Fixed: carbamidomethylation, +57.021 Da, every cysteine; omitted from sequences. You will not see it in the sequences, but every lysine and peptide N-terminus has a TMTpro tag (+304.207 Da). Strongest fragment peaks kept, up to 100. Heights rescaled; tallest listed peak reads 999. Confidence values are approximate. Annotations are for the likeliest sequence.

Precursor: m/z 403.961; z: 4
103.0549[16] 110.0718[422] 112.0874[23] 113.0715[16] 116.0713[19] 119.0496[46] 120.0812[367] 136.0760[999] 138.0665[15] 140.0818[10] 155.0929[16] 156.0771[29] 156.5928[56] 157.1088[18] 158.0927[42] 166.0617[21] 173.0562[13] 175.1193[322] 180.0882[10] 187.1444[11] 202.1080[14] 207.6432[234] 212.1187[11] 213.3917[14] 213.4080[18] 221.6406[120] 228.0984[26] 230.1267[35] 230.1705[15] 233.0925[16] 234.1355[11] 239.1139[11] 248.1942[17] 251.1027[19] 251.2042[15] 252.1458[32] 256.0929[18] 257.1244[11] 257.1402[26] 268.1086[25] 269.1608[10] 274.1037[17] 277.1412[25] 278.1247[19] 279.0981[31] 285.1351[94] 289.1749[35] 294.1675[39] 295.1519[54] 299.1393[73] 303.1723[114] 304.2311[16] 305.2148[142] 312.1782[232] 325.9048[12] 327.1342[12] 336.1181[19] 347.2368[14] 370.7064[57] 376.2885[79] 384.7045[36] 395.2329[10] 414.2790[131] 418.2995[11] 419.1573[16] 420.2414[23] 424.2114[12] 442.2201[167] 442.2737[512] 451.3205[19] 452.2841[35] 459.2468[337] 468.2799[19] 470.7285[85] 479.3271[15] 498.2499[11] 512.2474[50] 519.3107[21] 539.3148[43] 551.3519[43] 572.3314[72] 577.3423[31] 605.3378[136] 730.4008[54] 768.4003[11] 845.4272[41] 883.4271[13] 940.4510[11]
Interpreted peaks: 110.0718 (immonium H); 112.0874 (immonium R-NH3); 120.0812 (immonium F); 136.0760 (immonium Y); 156.5928 (y2^2); 157.1088 (y1-H2O); 158.0927 (y1-NH3); 173.0562 (DG internal); 175.1193 (y1); 221.6406 (b1^2); 230.1267 (y3^2); 251.1027 (YD-CO internal); 256.0929 (DGT-H2O internal); 257.1402 (FH-CO internal); 274.1037 (DGT internal); 279.0981 (YD internal); 285.1351 (FH internal); 294.1675 (b2-H2O^2); 295.1519 (y2-NH3); 299.1393 (YY-CO internal); 303.1723 (b2^2); 305.2148 (intact tag); 312.1782 (y2); 327.1342 (YY internal); 336.1181 (YDG internal); 384.7045 (b3^2); 414.2790 (a1); 442.2201 (b4^2); 442.2737 (b1); 459.2468 (y3); 470.7285 (b5^2); 512.2474 (b6-H2O^2); 572.3314 (y4); 577.3423 (a2); 605.3378 (b2); 730.4008 (y6); 768.4003 (b3); 845.4272 (y7); 883.4271 (b4); 940.4510 (b5)
Candidate peptides: {"HYYDGTIFHR": 0.99}
Mods: only the fixed ones; Chemical formula: C69[13C]7H106N18[15N]2O19; Matched intensity: 80%; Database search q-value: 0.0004; From protein: RING-type E3 ubiquitin-protein ligase PPIL2 (PPIL2, Q13356); Residues: 314-323; Protein's organism: Homo sapiens; Observed mass: 1611.815 Da; Residues whose order the peaks leave open: none

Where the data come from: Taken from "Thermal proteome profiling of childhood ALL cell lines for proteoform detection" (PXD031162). Sample source (organism): Homo sapiens. Sample conditions: material: cells; health: childhood B cell precursor acute lymphoblastic leukemia; extract: soluble protein after heat treatment; fraction: 55. Digested with trypsin. Instrument used: Q Exactive HF. Fragmentation used: HCD.